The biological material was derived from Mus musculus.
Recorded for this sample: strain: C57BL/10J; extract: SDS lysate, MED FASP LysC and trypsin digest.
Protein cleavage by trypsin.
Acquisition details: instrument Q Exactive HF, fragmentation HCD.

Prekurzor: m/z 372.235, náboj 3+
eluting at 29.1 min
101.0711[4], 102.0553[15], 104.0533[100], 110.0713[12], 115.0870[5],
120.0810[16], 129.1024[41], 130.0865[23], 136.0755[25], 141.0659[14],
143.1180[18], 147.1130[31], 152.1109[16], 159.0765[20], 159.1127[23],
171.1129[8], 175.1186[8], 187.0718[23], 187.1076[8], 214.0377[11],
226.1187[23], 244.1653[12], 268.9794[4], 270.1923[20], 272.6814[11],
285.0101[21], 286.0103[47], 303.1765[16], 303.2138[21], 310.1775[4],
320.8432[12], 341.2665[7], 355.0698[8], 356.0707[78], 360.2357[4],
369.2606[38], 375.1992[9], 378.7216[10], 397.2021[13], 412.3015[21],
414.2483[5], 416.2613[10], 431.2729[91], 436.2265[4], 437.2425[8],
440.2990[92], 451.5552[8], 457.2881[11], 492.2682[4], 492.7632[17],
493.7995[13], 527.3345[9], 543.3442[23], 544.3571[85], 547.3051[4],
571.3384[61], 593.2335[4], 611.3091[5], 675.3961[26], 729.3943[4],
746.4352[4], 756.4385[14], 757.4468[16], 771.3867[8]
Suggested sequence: RIVAMIARGK, probability 0.99
Calculated monoisotopic mass: 1113.6805 Da | Backbone bonds with an ion: 7 of 9 | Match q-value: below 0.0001 | From protein: AP-3 complex subunit beta-2 (Ap3b2, Q9JME5) | Species: Mus musculus
Ion assignments:
mz,ion
104.0533,imm(M)
129.1024,y1-H2O
130.0865,y1-NH3
143.1180,internal VA-CO
147.1130,y1
171.1129,internal VA
187.1076,y2-NH3
270.1923,b2
272.6814,y5++
341.2665,a3
360.2357,y3
369.2606,b3
412.3015,a4
414.2483,y4-NH3
431.2729,y4
440.2990,b4
527.3345,y5-NH3
543.3442,a5
544.3571,y5
571.3384,b5
675.3961,y6
746.4352,y7